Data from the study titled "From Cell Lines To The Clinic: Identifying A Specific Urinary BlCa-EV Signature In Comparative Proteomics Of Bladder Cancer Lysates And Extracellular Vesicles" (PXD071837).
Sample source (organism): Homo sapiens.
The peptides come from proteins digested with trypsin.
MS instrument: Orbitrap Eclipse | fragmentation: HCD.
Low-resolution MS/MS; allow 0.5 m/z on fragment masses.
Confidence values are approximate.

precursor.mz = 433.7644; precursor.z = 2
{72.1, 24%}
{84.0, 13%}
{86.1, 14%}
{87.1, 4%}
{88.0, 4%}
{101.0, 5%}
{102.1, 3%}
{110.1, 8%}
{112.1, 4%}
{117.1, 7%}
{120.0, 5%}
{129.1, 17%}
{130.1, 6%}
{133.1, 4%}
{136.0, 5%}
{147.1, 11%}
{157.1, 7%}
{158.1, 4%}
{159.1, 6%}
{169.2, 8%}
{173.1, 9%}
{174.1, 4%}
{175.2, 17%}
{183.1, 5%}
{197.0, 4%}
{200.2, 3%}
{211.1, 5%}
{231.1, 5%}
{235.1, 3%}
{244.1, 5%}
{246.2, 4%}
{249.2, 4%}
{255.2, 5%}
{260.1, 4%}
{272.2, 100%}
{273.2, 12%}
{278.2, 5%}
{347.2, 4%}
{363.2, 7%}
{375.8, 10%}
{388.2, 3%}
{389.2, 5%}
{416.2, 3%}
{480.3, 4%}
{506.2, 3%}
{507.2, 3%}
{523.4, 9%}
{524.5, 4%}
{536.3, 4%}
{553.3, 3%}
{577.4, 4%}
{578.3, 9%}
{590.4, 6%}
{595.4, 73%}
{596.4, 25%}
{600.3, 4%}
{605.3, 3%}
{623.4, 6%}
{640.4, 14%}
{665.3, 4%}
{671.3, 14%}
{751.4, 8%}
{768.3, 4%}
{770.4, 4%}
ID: RPLLDPR - 60%
Precursor neutral mass: 865.514 Da
Ions assigned: 86.1 -> imm. L/I | 129.1 -> a1 | 175.2 -> y1 | 255.2 -> y2-NH3 | 272.2 -> y2 | 480.3 -> b4 | 577.4 -> b5-H2O | 578.3 -> b5-NH3 | 595.4 -> b5 | 596.4 -> b5 isotope